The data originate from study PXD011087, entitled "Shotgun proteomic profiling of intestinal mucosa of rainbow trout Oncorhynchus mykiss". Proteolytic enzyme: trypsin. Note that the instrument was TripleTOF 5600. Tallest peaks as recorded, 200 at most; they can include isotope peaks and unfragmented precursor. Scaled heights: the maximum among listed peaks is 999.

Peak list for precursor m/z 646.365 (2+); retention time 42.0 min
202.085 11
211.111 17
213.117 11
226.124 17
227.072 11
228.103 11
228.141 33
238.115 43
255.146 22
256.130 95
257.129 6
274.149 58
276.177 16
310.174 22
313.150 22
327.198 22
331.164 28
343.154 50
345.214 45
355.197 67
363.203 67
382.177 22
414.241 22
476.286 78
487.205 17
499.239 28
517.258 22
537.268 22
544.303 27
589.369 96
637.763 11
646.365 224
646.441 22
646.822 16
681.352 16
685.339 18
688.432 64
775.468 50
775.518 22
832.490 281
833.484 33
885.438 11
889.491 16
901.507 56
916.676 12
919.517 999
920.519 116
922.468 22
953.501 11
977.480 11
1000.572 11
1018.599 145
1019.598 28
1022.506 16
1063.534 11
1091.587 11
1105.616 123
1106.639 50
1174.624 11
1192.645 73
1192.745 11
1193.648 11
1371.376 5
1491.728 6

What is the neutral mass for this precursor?
Evaluating 2 × (m/z − 1.00728) gives 1290.715 Da.

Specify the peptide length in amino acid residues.
A total of 13 residues.

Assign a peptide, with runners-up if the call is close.
1. VSSVSGSVIISTR (confidence 99%)

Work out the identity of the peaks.
256.130	b3-H2O
331.164	SVSG internal
355.197	b4-H2O
363.203	y3
476.286	y4
517.258	b6
544.303	y11-H2O^2+
589.369	y5
646.365	prec^2+
685.339	b8-H2O
688.432	y6
775.468	y7
832.490	y8
901.507	y9-H2O
919.517	y9
920.519	y9 isotope
1000.572	y10-H2O
1018.599	y10
1019.598	y10 isotope
1105.616	y11
1174.624	y12-H2O
1192.645	y12
1193.648	y12 isotope

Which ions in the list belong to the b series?
b6.

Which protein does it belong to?
Claudin (cldn15la, A0A060YDB1), residues 31 to 43.

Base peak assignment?
Ion: y9. m/z: 919.517. Corresponds to the last 9 residues (SGSVIISTR), charge 1+.

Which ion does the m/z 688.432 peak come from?
The ion observed at m/z 688.432 is y6. It represents the last 6 residues (VIISTR), charge 1+.